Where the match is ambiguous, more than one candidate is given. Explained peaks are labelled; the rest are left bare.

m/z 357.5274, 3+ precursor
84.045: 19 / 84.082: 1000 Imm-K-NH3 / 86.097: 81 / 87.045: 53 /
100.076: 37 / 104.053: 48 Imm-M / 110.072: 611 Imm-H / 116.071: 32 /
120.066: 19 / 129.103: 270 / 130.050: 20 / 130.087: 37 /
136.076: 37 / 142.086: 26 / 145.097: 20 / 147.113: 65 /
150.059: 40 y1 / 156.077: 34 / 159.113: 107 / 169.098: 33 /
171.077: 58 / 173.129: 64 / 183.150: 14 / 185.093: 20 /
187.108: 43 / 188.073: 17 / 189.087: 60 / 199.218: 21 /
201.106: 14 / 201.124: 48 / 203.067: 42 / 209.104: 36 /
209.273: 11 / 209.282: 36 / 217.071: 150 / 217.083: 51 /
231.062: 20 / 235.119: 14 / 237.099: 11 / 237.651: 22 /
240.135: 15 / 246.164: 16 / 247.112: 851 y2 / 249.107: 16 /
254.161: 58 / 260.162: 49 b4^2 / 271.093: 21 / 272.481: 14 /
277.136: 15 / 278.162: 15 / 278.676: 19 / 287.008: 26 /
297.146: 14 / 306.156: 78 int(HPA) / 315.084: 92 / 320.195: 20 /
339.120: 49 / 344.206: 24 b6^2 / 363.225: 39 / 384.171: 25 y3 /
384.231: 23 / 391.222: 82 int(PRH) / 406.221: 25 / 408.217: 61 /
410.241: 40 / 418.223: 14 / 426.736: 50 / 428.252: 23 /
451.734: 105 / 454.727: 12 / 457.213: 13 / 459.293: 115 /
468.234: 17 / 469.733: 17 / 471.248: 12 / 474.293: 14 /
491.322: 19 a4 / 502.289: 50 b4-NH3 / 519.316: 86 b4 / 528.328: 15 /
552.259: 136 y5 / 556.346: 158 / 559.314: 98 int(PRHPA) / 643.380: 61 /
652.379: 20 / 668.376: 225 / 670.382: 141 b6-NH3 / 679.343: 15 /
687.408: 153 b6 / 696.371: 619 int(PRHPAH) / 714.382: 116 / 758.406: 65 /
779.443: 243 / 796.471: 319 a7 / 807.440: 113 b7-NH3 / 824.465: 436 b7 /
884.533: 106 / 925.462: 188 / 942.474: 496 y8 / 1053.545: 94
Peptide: KPRHPAHPM (99%)
Monoisotopic mass: 1069.5604 Da
Bond coverage: 5 of 8
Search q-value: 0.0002
Taxon: Homo sapiens
Order not shown by the fragments: P2-H4, P5-A6

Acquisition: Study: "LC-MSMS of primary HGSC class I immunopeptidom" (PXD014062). The sample is from Homo sapiens. Sample conditions: material: ovarian tumor tissue; clinical group: high-grade serous ovarian carcinoma; extract: MHC class I immunoprecipitated peptides (W6/32). A protease was not used on the sample before the peptides were measured. Instrument = Q Exactive HF.